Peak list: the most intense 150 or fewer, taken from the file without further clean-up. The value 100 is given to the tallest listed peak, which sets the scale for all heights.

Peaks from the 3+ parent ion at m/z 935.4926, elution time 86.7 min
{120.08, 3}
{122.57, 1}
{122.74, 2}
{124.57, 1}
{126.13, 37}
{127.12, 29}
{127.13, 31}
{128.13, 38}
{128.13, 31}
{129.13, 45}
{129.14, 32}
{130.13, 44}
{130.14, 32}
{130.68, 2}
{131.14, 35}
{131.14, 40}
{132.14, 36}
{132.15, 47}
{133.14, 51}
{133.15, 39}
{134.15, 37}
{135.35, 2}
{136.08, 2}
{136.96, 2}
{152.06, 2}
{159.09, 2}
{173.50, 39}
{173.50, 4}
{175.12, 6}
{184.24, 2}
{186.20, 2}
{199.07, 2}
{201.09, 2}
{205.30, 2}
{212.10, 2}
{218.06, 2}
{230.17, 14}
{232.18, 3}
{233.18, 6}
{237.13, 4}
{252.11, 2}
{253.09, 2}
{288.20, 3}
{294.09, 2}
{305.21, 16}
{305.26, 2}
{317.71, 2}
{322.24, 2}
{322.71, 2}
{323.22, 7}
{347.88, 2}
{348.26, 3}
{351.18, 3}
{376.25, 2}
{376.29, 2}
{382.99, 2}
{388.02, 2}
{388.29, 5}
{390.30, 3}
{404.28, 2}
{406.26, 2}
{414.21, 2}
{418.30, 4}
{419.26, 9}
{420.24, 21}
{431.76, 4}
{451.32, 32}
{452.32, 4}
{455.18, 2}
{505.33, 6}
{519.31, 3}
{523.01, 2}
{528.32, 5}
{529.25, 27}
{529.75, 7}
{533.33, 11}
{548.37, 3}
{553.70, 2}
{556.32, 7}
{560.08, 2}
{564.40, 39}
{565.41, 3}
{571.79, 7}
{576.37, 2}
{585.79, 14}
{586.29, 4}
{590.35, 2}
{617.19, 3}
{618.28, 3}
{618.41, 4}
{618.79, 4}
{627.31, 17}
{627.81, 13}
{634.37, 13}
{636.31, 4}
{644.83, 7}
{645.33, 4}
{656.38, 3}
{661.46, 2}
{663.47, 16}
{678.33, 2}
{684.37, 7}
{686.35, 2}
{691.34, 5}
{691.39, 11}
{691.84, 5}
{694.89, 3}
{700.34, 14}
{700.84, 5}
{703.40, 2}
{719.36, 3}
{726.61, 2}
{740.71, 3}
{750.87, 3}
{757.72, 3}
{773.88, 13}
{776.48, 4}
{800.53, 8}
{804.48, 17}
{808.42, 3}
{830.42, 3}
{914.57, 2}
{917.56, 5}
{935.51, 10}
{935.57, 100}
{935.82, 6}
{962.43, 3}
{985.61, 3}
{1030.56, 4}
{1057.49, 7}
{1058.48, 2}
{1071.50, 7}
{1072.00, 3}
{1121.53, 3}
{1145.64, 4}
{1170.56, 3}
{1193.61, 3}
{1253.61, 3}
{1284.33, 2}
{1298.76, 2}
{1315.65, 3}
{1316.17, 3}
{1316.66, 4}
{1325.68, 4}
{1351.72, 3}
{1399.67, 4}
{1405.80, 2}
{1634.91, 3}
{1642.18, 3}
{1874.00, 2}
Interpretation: [+304.2071]-NHQEEDLTQFLC[+57.0215]ANHVLK[+304.2071] (confidence 99%)
Modifications: a TMTpro tag on the N-terminus, carbamidomethylation on C12 and a TMTpro tag on K18
Chemical formula: C110[13C]14H196N30[15N]4O37S
Monoisotopic mass: 2803.4572 Da
Mass error: -0.5 ppm
Matched intensity: 66%
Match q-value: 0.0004
Species: Rattus norvegicus
Observed mass: 2803.456 Da
Annotated peaks: 120.08 is immonium F, 126.13 is reporter ion, 127.12 is reporter ion, 127.13 is reporter ion, 128.13 is reporter ion, 128.13 is reporter ion, 129.13 is reporter ion, 129.14 is reporter ion, 130.13 is reporter ion, 130.14 is reporter ion, 131.14 is reporter ion, 131.14 is reporter ion, 132.14 is reporter ion, 132.15 is reporter ion, 133.14 is reporter ion, 133.15 is reporter ion, 134.15 is reporter ion, 237.13 is internal HV, 252.11 is internal NH, 305.21 is intact tag, 351.18 is internal NHV, 419.26 is b1, 451.32 is y1, 452.32 is y1 M+1, 528.32 is a2, 529.25 is b6(2+), 529.75 is b6(2+) M+1, 556.32 is b2, 564.40 is y2, 565.41 is y2 M+1, 585.79 is b7(2+), 586.29 is b7(2+) M+1, 627.31 is b8-H2O(2+), 627.81 is b8-H2O(2+) M+1, 636.31 is b8(2+), 656.38 is a3, 663.47 is y3, 684.37 is b3, 691.34 is b9-H2O(2+), 691.84 is b9-H2O(2+) M+1, 694.89 is y9-NH3(2+), 700.34 is b9(2+), 700.84 is b9(2+) M+1, 703.40 is y9(2+), 773.88 is b10(2+), 800.53 is y4, 830.42 is b11(2+), 914.57 is y5, 985.61 is y6, 1057.49 is b6, 1058.48 is b6 M+1, 1071.50 is b15(2+), 1072.00 is b15(2+) M+1, 1145.64 is y7, 1170.56 is b7, 1193.61 is y17(2+), 1253.61 is b8-H2O, 1399.67 is b9, 1405.80 is y9

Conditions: The biological source of the sample is Rattus norvegicus. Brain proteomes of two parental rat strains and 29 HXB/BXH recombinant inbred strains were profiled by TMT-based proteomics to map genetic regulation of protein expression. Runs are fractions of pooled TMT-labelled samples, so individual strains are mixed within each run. The sample: material: whole brain. Digestion protease: trypsin. Instrument: Orbitrap Fusion; fragmentation: HCD.